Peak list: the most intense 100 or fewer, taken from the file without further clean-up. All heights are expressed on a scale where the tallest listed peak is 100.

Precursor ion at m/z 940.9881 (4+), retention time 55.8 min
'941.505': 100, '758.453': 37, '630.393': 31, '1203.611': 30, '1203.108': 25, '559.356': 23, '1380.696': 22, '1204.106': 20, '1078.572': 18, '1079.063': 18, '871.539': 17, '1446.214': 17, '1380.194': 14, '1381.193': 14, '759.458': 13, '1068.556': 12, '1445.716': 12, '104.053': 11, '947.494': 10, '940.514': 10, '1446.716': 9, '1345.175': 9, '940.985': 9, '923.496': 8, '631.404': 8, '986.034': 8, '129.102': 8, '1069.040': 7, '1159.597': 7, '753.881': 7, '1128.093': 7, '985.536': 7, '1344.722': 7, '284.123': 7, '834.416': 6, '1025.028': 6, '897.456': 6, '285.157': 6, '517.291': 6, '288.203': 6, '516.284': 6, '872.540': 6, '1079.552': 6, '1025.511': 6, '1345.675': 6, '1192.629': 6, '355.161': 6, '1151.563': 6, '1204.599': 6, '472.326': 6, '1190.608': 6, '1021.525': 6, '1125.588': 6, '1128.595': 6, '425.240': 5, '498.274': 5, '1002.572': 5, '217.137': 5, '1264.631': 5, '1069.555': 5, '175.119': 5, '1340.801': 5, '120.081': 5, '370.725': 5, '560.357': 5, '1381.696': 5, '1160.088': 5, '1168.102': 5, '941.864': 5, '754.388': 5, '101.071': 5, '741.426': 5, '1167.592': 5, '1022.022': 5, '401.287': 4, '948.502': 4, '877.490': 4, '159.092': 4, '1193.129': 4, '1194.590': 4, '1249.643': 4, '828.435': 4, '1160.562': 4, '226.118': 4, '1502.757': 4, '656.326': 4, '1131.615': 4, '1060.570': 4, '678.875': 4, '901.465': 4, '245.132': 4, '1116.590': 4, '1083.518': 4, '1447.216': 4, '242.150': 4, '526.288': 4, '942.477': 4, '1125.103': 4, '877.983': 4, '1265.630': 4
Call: VGQMTDYDKLILEVWTDGRIAPADAMLQASAILR (high, 99%)
Mods: none
Calculated monoisotopic mass: 3759.9328 Da
Bond coverage: 18 of 33
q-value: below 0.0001
Protein's organism: Akkermansia muciniphila
Measured neutral mass: 3759.923 Da
Order not fixed by the main ion series: V1-Q3, M4-I11, T16-D17, G18-I20, P22-A25
Fragment matches: Q immonium = 101.071, M immonium = 104.053, a2 = 129.102, W immonium = 159.092, y1 = 175.119, internal ML-CO = 217.137, internal LQ = 242.150, internal ML = 245.132, internal PAD = 284.123, b3 = 285.157, y2 = 288.203, internal APAD = 355.161, y7-H2O++ = 370.725, y3 = 401.287, y4 = 472.326, y5 = 559.356, y5 isotope = 560.357, y6 = 630.393, y13++ = 678.875, y7-NH3 = 741.426, b13++ = 753.881, b13++ isotope = 754.388, y7 = 758.453, y7 isotope = 759.458, y8 = 871.539, y8 isotope = 872.540, y17++ = 877.490, y19++ = 985.536, y19++ isotope = 986.034, y9 = 1002.572, y20++ = 1078.572, y21++ = 1128.093, y21++ isotope = 1128.595, y31+++ = 1159.597, b20++ = 1167.592, b20++ isotope = 1168.102, y22++ = 1192.629, y22++ isotope = 1193.129, b21++ = 1203.108, b21++ isotope = 1203.611, b21++ 2nd isotope = 1204.106, b21++ 3rd isotope = 1204.599, b11 = 1264.631, b11 isotope = 1265.630, b25++ = 1380.194, b25++ isotope = 1380.696, b25++ 2nd isotope = 1381.193, b25++ 3rd isotope = 1381.696, b26++ = 1445.716, b26++ isotope = 1446.214, b26++ 2nd isotope = 1446.716, b26++ 3rd isotope = 1447.216

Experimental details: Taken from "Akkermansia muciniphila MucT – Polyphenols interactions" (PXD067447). The biological material was derived from Akkermansia muciniphila ATCC BAA-835. Recorded for this sample: strain: MucT (ATCC BAA-835); material: cells; medium: basal medium; treatment: vehicle control; time: 21 h. Digestion of the proteins employed trypsin. Acquisition details: instrument Orbitrap Exploris 480, fragmentation HCD.